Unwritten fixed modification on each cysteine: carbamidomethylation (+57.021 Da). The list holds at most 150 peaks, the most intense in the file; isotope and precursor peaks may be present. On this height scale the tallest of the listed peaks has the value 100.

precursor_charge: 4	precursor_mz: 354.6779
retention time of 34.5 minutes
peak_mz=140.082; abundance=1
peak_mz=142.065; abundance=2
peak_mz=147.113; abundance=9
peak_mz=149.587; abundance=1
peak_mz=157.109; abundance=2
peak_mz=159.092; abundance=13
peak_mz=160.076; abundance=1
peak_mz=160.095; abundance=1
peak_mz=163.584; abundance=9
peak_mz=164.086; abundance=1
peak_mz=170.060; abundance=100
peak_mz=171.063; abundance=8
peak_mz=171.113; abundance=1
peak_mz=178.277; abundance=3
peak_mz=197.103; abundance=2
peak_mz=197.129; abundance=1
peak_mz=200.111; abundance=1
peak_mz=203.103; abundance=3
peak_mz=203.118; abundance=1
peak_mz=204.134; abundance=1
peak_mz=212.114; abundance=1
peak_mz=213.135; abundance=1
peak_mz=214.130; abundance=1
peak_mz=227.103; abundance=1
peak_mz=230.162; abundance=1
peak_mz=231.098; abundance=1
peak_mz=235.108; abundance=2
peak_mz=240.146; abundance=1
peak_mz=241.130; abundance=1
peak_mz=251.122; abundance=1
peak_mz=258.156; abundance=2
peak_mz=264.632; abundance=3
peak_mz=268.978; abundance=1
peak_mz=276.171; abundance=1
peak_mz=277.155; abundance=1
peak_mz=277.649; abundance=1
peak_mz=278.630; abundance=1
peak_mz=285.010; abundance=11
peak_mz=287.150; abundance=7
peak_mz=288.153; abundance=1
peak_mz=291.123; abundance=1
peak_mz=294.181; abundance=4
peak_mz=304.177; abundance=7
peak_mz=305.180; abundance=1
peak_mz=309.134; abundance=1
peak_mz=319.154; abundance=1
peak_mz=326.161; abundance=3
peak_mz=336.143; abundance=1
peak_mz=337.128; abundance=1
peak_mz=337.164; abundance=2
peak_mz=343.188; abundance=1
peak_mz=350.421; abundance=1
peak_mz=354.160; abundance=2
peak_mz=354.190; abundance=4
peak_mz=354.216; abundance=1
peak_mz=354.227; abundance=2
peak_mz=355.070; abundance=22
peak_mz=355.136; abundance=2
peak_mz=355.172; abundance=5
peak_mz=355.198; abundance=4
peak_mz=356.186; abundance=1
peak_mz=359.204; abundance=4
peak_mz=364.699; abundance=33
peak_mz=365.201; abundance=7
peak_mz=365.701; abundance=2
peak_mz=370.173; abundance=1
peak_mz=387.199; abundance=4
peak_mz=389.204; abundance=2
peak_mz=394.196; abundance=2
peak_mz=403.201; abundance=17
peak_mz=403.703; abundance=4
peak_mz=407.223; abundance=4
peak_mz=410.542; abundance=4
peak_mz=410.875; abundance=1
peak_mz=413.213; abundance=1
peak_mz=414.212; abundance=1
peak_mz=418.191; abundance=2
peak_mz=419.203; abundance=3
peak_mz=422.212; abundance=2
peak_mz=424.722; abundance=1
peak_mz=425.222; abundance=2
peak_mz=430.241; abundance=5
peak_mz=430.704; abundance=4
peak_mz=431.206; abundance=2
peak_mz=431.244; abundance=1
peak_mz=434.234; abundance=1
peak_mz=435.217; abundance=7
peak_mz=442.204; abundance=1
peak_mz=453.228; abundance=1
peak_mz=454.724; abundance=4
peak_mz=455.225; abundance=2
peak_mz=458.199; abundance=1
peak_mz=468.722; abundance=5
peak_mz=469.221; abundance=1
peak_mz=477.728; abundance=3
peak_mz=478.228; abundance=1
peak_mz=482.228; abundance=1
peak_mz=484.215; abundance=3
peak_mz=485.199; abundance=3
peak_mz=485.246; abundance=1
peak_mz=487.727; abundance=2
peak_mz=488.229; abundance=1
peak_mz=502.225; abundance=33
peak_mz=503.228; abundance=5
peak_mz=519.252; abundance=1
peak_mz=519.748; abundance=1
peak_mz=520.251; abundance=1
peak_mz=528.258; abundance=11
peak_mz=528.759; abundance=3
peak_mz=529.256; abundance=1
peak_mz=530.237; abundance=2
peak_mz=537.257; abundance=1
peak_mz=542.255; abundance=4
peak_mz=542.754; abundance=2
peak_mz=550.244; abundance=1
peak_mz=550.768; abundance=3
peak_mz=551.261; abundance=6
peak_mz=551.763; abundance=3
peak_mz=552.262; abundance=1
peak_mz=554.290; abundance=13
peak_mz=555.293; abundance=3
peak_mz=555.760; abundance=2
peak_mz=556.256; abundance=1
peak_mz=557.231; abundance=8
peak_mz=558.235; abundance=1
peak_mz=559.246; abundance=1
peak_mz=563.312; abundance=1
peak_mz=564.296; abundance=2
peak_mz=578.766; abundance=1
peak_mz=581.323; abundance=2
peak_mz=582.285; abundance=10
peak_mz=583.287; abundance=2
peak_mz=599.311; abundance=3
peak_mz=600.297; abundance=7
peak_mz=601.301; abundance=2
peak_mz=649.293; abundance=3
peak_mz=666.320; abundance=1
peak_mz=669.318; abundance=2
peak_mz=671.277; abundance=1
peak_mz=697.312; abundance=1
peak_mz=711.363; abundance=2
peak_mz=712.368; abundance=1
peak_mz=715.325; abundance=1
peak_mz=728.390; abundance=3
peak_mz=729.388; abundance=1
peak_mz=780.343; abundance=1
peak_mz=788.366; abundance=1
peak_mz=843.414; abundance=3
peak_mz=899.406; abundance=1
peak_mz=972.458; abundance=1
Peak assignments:
y5(2+): 364.699
internal RTED: 502.225
imm W: 159.092
y8-H2O(2+): 528.258
internal FRMF: 582.285
b2-NH3(2+): 163.584
y1: 147.113
y5(2+) 13C: 365.201
internal FRM: 435.217
internal RTED 13C: 503.228
internal RTE: 387.199
y9(3+): 410.542
y2: 294.181
b2-NH3: 326.161
y6: 843.414
y5: 728.390
y8-H2O(2+) 13C: 528.759
internal DFR: 419.203
y7-H2O(2+): 477.728
y3: 425.222
y4-NH3: 564.296
y6(2+): 422.212
b7-NH3(2+): 487.727
y4: 581.323
internal FRMF 13C: 583.287
y5(2+) 13C2: 365.701
y5-NH3: 711.363
b6(2+): 418.191
b5-NH3(2+): 336.143
y2-NH3: 277.155
b2: 343.188
y4-H2O: 563.312
internal DFRM: 550.244
imm W 13C: 160.095
y7: 972.458
b4-NH3(2+): 278.630
b5-NH3: 671.277
y9(3+) 13C: 410.875
b2-NH3(2+) 13C: 164.086
b7-NH3(2+) 13C: 488.229
y8-H2O(2+) 13C2: 529.256
y7-H2O(2+) 13C: 478.228
y8(2+): 537.257
y5 13C: 729.388
y2-H2O: 276.171
y5-NH3 13C: 712.368
prec-NH3(4+): 350.421
Likeliest peptide: WRTEDFRMFK (99%)
Calculated monoisotopic mass: 1414.6816 Da | Precursor error: +0.6 ppm | Stretches of unproven order: none

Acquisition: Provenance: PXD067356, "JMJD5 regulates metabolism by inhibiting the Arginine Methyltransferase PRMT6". The study covers Homo sapiens and Mus musculus. Recorded for this sample: genotype: JMJD5 catalytically dead mutant. Proteins were subjected to digestion with trypsin. Setup: Orbitrap Fusion Lumos, HCD.